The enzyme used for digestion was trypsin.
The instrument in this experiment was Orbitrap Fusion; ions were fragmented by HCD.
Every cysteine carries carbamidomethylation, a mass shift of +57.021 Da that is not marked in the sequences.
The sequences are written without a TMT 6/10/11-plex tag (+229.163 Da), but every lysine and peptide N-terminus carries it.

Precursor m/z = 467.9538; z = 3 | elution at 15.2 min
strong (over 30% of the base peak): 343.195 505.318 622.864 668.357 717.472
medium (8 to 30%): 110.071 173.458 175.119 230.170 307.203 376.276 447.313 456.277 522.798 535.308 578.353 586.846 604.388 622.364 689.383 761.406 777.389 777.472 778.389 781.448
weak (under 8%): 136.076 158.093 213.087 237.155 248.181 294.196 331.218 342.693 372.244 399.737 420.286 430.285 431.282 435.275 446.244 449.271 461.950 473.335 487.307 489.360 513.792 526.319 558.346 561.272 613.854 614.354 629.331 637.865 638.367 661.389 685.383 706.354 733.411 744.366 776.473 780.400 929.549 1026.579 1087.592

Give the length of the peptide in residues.
It contains 8 residues.

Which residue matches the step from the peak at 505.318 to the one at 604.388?
The gap amounts to 99.070; the matching residue is valine (V) at residue mass 99.068.

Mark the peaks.
ion	m/z
y1 +K	376.276
y2 +E	505.318
y3 +V	604.388
y4 +L	717.472
y6 +PD	929.549
b2^2+ +SR	237.155
b4 +PD	685.383
b4^2+	343.195
b5^2+ +L	399.737
b6^2+ +V	449.271
b7 +E	1026.579
b7^2+	513.792
y2-H2O	487.307
b2-NH3	456.277
b4-NH3	668.357
b5-NH3	781.448
prec-H2O^3+	461.950
int(PD)	213.087
intact tag	230.170

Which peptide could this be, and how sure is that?
SRPDLVEK
Est. probability: 0.99
Alternatives: -

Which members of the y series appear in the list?
y1, y2, y3, y4 and y6.

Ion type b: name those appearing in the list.
b2, b4, b5, b6 and b7.